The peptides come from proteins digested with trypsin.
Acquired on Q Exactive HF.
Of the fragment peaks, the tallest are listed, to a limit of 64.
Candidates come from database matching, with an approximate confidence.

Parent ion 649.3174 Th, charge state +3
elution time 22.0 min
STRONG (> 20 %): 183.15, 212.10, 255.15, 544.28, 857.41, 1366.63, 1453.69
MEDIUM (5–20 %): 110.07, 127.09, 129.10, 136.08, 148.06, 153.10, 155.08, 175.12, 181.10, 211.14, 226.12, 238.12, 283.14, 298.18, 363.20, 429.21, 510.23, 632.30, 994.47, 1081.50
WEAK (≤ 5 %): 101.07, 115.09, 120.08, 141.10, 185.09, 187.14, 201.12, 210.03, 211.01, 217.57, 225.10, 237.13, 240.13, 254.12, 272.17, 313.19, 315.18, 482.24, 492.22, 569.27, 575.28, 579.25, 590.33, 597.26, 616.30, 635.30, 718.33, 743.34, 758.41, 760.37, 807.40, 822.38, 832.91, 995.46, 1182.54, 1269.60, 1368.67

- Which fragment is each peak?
  y(1) (175.12); y(3) (363.20); y(5) (575.28); y(6) (632.30); y(7) (760.37); y(8) (857.41); y(8)(2+) (429.21); y(9) (994.47); y(10) (1081.50); y(11) (1182.54); y(12) (1269.60); y(12)(2+) (635.30); y(13) (1366.63); y(14) (1453.69); b(2) (155.08); b(3) (212.10); b(4) (283.14); y(7)-17 (743.34); y(14)-18(2+) (718.33); a(2) (127.09); a(4) (255.15); int PI-28 (183.15); int SP (185.09); int IS (201.12); int PI (211.14); int SH (225.10); int PQ (226.12); int PIS (298.18); int PSTSH (510.23); imm Q (101.07); imm H (110.07)

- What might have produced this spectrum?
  {"GPGAPISPSTSHPQGPDSTR": 0.99}

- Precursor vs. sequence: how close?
  From the calculated m/z, 649.3169, an error of +0.7 ppm follows.

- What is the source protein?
  Rho GTPase activating protein 4 (Arhgap4, B1AUY3), residues 943 to 962; it is shared, with other genes numbering 1.

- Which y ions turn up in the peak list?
  y1, y3, y5, y6, y7, y8, y9, y10, y11, y12, y13 and y14.

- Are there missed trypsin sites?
  Missed cleavages: none.